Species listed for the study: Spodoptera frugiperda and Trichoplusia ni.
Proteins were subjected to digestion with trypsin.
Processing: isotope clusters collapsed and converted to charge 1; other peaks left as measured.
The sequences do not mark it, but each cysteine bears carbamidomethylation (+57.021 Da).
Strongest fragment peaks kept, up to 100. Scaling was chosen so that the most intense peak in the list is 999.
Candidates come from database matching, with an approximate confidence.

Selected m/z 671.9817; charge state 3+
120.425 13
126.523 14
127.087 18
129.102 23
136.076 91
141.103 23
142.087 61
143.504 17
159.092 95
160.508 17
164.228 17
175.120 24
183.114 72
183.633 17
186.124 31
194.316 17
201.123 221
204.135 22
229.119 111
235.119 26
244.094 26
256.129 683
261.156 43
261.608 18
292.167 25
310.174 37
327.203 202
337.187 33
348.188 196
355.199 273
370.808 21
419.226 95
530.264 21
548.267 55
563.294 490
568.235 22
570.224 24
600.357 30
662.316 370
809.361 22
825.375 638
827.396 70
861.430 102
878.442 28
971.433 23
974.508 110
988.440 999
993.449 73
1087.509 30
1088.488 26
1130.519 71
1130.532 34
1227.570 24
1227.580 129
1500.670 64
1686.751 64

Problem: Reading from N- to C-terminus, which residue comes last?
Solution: That is arginine (R).

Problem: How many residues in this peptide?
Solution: The peptide has 17 residues.

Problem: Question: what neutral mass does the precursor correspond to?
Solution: 2012.923 Da, calculated as (m/z − 1.00728) × 3.

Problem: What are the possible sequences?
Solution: EVVWADSPHDSLDPYQR (99%)

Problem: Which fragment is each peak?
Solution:
m/z 175.12: y1
m/z 563.29: y4
m/z 878.44: y7
m/z 993.45: y8
m/z 1130.52: y9
m/z 1227.58: y10
m/z 1500.67: y13
m/z 1686.75: y14
m/z 229.12: b2
m/z 310.17: b3-H2O
m/z 201.12: a2
m/z 136.08: immonium Y
m/z 159.09: immonium W

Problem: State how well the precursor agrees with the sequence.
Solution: m/z (calc) = 671.9815; error = +0.2 ppm.

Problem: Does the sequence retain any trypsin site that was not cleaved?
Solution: None present.

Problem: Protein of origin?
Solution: F-box only protein 33 (LOC113495616, A0A7E5VPL6, Trichoplusia ni), residues 309 to 325.

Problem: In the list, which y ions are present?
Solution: y1, y4, y7, y8, y9, y10, y13 and y14.